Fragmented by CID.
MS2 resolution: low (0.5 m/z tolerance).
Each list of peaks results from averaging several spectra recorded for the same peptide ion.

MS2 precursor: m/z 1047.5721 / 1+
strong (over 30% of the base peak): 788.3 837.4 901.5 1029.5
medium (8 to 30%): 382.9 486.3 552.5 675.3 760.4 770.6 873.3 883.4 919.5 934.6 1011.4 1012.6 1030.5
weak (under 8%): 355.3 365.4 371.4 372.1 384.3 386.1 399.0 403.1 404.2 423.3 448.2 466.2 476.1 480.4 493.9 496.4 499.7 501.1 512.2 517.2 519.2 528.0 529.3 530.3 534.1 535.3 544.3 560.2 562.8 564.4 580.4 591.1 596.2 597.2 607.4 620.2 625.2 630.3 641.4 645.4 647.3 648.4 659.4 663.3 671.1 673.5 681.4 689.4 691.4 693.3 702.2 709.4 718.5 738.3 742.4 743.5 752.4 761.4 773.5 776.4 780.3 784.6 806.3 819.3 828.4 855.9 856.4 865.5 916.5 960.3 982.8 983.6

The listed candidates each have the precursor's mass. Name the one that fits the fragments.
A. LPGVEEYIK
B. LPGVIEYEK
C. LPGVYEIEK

Final answer: A, LPGVEEYIK. The matched b and y ions number 10 for A, 6 for B and 7 for C.

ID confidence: confident
Ion assignments: {"1029.5": "precursor-H2O", "837.4": "y7", "788.3": "b7", "901.5": "b8", "552.5": "y4", "934.6": "y8", "760.4": "a7", "883.4": "b8-H2O"}